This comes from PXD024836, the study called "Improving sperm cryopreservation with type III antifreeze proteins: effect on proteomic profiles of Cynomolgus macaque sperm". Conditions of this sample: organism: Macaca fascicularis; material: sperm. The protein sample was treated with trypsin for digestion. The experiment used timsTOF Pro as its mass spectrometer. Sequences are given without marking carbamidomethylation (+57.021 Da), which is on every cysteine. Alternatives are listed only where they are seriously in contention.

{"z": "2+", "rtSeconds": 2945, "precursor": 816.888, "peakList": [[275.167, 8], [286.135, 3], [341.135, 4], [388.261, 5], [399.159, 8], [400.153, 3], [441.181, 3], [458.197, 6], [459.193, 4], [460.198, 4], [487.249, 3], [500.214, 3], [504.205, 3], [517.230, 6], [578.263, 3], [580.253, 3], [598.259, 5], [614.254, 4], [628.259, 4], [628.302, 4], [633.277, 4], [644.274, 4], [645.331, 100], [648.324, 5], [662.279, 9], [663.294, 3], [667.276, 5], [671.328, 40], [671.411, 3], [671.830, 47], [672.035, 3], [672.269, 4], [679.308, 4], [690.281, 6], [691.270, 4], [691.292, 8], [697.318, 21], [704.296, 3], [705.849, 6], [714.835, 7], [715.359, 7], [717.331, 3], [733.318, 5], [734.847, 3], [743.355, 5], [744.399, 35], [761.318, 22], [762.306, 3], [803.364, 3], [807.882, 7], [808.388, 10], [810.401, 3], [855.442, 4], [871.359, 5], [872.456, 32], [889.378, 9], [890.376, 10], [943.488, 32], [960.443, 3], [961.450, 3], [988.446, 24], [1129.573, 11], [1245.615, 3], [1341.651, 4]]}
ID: FGSPDWAQVPCLQK (confidence 0.99)
PTMs: only the fixed ones; Molecular formula: C74H109N19O21S; Explained intensity: 75%; Cleavages seen: 9 of 13; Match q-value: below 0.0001; Observed mass: 1631.761 Da
Fragment assignments:
275.167  y2
504.205  b5
598.259  int. PDWAQ
628.302  y5-NH3
645.331  y5
671.328  y11^2
671.830  y11^2 isotope
672.269  b6-H2O
690.281  b6
697.318  int. PDWAQV
714.835  y12^2
734.847  y13-NH3^2
743.355  y13^2
744.399  y6
761.318  b7
807.882  parent-H2O^2
808.388  parent-H2O^2 isotope
871.359  b8-H2O
872.456  y7
889.378  b8
890.376  b8 isotope
943.488  y8
960.443  a9
961.450  a9 isotope
988.446  b9
1129.573  y9
1341.651  y11